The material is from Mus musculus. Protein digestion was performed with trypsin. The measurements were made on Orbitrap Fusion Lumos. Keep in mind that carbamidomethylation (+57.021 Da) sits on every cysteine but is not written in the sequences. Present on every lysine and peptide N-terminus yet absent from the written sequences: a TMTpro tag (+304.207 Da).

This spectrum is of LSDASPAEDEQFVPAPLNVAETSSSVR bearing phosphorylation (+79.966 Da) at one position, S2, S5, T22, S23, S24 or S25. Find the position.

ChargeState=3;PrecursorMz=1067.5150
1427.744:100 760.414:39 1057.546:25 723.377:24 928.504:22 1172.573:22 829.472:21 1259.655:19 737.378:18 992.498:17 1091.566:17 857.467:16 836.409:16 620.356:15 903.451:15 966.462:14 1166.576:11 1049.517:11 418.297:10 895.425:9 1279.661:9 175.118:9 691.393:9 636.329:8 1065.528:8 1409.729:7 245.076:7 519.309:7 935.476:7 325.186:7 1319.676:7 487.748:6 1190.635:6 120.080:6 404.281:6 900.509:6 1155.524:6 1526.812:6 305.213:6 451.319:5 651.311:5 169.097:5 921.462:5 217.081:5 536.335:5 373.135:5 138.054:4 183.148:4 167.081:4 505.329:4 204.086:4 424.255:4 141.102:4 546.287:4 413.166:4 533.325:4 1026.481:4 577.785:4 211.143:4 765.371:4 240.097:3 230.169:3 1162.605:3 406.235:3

Ion evidence (b2 at 505.329, b3 at 620.356 and b4 at 691.393) fits S5, not S2. Agreement with y8 at 836.409, y12 at 1259.655 and y14 at 1427.744 is found for S5 but not for T22. A modification at S5 accounts for y8 at 836.409, y12 at 1259.655 and y14 at 1427.744, whereas one at S23 does not. The location is S5: LSDAS(ph)PAEDEQFVPAPLNVAETSSSVR.

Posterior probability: 99%
Identified fragments: 120.080 -> immonium F, 141.102 -> int PA-CO, 169.097 -> int PA, 175.118 -> y1, 183.148 -> int PL-CO, 211.143 -> int PL, 217.081 -> int ED-CO, 245.076 -> int ED, 305.213 -> intact tag, 325.186 -> int PLN, 373.135 -> int DEQ, 413.166 -> int PAED, 418.297 -> b1, 424.255 -> int PLNV, 505.329 -> b2, 620.356 -> b3, 636.329 -> y6, 691.393 -> b4, 760.414 -> b5-H3PO4, 765.371 -> y7, 836.409 -> y8, 857.467 -> b6-H3PO4, 928.504 -> b7-H3PO4, 935.476 -> y9, 1026.481 -> b7, 1049.517 -> y10, 1057.546 -> b8-H3PO4, 1155.524 -> b8, 1162.605 -> y11, 1172.573 -> b9-H3PO4, 1259.655 -> y12, 1409.729 -> y14-H2O, 1427.744 -> y14, 1526.812 -> y15